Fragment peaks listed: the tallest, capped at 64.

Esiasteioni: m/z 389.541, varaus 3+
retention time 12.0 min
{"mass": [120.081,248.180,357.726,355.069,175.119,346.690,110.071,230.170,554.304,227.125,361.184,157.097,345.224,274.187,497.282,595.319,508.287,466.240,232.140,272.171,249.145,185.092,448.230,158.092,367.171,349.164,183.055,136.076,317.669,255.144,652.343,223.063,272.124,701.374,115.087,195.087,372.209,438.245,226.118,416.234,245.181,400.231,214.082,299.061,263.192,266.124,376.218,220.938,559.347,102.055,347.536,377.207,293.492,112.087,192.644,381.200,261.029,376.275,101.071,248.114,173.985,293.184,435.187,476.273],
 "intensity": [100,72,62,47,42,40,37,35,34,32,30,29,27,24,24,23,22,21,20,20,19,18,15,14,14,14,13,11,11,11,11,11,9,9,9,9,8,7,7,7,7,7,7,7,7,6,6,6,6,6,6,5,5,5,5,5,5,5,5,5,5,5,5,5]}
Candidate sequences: {"HGATVFGPQPR": 0.99}
Modified residues: none
Intensity explained: 36%
Bond coverage: 9 of 10
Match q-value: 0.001
Measured neutral mass: 1165.601 Da
Order not shown by the fragments: H1-G2
Peak labels: F immonium 120.081 | y1 175.119 | H immonium 110.071 | y5 554.304 | y4 497.282 | b5 466.240 | y2 272.171 | y4^2+ 249.145 | y1-17 158.092 | b4 367.171 | b4-18 349.164 | y2-17 255.144 | y6 701.374 | b2 195.087 | a5 438.245 | y3 400.231 | b3 266.124 | R-17 immonium 112.087 | Q immonium 101.071 | b3-18 248.114

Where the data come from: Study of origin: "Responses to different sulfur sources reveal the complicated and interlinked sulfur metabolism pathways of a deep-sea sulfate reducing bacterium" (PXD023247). Derived from Oceanidesulfovibrio marinus. The sample: run type: fraction series; strain: CS1; material: cells. Digested with trypsin. Mass spectrometer Q Exactive Plus, fragmentation HCD.